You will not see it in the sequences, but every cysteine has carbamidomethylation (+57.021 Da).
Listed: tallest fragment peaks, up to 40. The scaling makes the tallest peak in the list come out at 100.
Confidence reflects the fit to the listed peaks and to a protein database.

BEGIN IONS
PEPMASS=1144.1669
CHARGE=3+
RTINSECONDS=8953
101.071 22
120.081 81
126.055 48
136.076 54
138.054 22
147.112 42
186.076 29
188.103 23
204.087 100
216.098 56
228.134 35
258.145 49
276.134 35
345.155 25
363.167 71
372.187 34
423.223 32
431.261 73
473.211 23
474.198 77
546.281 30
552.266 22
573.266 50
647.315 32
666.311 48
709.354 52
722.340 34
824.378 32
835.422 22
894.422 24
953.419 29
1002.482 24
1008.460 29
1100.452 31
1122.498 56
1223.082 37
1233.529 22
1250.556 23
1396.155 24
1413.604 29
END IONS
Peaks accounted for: 147.112 = y_1 +K | 431.261 = y_4 +GQV | 546.281 = y_5 +D | 709.354 = y_6 +Y | 824.378 = y_7 +D | 953.419 = y_8 +E | 1100.452 = y_9 +M[Oxidation] | 216.098 = b_2 +QS | 363.167 = b_3 +F | 345.155 = b_3-H2O | 473.211 = b_4-H2O | 474.198 = b_4-NH3 | 573.266 = b_5-NH3 | 647.315 = b_11-H2O++ | 101.071 = a_1 | 188.103 = a_2 | 228.134 = QV internal | 276.134 = FQ internal | 120.081 = imm(F) | 136.076 = imm(Y)
Sequence: QSFQVIENLHDLFGDDDLDEM[Oxidation]EDYDGQVK - probable
PTMs: oxidation on M21; Backbone bonds with an ion: 9 of 28; Precursor neutral mass: 3429.479 Da
Likely interfering peptide: SGINPFDSQETKPYKNDPEILAMTNLVSAYQNNDINEFEK, 4+, precursor 1144.29. Ions: 258.145 = b_3 | 372.187 = b_4 | 423.223 = y_3 | 552.266 = y_4 | 666.311 = y_5 | 894.422 = y_7 | 1008.460 = y_8 | 1122.498 = y_9 | 1250.556 = y_10

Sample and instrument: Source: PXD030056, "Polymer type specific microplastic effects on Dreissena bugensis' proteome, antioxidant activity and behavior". Organism of origin: Dreissena rostriformis bugensis. Quagga mussels (Dreissena bugensis) were exposed for nine days to microplastic particles of polyamide, polyethylene terephthalate, polystyrene or polylactic acid, or to ground mussel shell as a natural particle control. Behaviour, antioxidant enzyme activity and the digestive gland proteome were compared between exposure groups. Sample details: material: digestive gland. Enzymatic digestion was performed using trypsin. Data were collected on Q Exactive HF-X.